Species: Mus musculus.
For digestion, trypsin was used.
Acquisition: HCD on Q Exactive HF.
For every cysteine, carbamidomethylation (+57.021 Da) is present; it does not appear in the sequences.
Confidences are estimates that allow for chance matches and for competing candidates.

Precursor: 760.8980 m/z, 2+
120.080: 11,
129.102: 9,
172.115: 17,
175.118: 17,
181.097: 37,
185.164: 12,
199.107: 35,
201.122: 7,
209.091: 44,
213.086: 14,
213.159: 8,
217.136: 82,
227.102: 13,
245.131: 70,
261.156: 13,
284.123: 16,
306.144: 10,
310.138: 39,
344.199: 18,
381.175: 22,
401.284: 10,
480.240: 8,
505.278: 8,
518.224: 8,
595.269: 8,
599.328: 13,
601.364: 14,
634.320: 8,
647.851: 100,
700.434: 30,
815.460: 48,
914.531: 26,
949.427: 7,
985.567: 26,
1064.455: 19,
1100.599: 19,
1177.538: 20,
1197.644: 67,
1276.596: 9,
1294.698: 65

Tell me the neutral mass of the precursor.
1519.781 Da. Working: subtract the proton mass 1.00728 from the m/z, then multiply by 2.

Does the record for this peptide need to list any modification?
No reportable modification.

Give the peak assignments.
y1+ +R (175.12), y3+ +LL (401.28), y5+ +AE (601.36), y6+ +V (700.43), y7+ +D (815.46), y8+ +V (914.53), y9+ +A (985.57), y10+ +D (1100.60), y11+ +P (1197.64), y11++ (599.33), y12+ +P (1294.70), y12++ (647.85), b2+ +EP (227.10), b2-H2O+ (209.09), b3-H2O+ (306.14), b5-H2O+ (518.22), a2+ (199.11), int PD (213.09), int PDA (284.12), int PPD (310.14), int PPDA (381.18), int PPDAV (480.24), int PPDAVD (595.27)

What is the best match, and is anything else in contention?
EPPPDAVDVAELLR (0.99)

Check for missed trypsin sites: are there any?
Zero.

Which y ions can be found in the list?
y1, y3, y5, y6, y7, y8, y9, y10, y11 and y12.

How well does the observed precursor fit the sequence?
We calculate m/z 760.9014, so the error is -4.5 ppm.

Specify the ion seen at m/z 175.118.
m/z: 175.118 | Ion: y1+ | Description: the last residue (R), charge 1+